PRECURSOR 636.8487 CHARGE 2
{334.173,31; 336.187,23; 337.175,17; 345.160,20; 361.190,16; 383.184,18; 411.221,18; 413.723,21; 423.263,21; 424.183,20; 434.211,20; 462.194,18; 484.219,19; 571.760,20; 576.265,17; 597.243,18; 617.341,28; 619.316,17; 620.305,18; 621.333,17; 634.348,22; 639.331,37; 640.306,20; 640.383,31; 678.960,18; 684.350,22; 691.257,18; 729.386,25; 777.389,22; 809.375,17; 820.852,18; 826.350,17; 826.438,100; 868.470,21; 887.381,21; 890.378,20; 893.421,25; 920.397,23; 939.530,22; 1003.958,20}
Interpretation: GLYLPPQSEIR
Confidence: 90%
Elemental formula: C58H93N15O17
Theoretical neutral mass: 1271.6874 Da
Mass error: -3.6 ppm
Intensity explained: 22%
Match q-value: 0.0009
Order taken from the database: G1-Y3, P6-R11
Peak labels: b3 at 334.173 | y7++ at 413.723 | y6 at 729.386 | y7 at 826.438 | y8 at 939.530

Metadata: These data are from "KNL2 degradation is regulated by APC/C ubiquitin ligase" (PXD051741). The analysed material came from Arabidopsis thaliana. Experimental condition: extract: IgG bead affinity purification, in-gel tryptic digest. Enzymatic digestion was performed using trypsin. Which instrument? maXis.